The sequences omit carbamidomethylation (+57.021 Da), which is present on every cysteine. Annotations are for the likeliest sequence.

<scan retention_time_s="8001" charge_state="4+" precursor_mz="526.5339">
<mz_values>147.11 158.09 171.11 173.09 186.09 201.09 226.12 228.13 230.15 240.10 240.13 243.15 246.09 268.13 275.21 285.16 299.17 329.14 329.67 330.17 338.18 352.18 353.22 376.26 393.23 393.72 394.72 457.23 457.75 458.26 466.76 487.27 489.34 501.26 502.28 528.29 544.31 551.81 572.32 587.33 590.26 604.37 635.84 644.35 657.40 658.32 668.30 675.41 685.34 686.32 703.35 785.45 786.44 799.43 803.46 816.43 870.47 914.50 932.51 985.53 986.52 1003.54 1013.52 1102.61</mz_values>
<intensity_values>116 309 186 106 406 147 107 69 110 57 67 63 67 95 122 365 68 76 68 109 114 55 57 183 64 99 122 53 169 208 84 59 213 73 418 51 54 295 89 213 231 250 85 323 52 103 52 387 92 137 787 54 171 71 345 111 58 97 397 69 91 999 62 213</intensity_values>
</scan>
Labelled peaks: {"147.11": "y1", "275.21": "y2", "376.26": "y3", "489.34": "y4", "604.37": "y5", "675.41": "y6", "803.46": "y7", "932.51": "y8", "466.76": "y8(2+)", "1003.54": "y9", "502.28": "y9(2+)", "1102.61": "y10", "551.81": "y10(2+)", "587.33": "y11(2+)", "644.35": "y12(2+)", "246.09": "b2", "590.26": "b5", "703.35": "b6", "352.18": "b6(2+)", "816.43": "b7", "501.26": "b9(2+)", "785.45": "y7-18", "786.44": "y7-17", "393.23": "y7-18(2+)", "393.72": "y7-17(2+)", "914.50": "y8-18", "457.75": "y8-18(2+)", "985.53": "y9-18", "635.84": "y12-17(2+)", "457.23": "b4-18", "685.34": "b6-18", "686.32": "b6-17", "158.09": "internal-NA-28", "171.11": "internal-AV", "173.09": "internal-AE-28", "186.09": "internal-NA", "201.09": "internal-AE", "228.13": "internal-IN", "230.15": "internal-KT", "243.15": "internal-NK", "285.16": "internal-NAV", "299.17": "internal-INA", "329.14": "internal-AEQ", "330.17": "internal-TDL", "458.26": "internal-KTDL"}
Top hit: MNKTDLINAVAEQADLTKK [99%]
Mods: none
Monoisotopic mass: 2102.1042 Da
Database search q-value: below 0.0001
Protein's organism: Staphylococcus aureus
Precursor neutral mass: 2102.106 Da
Order taken from the database: M1-N2, K3-D5

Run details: Taxonomy: Staphylococcus aureus. Sample conditions: material: cytoplasmic proteins; method: label-free nanoLC-MS/MS. Proteins were proteolysed with trypsin.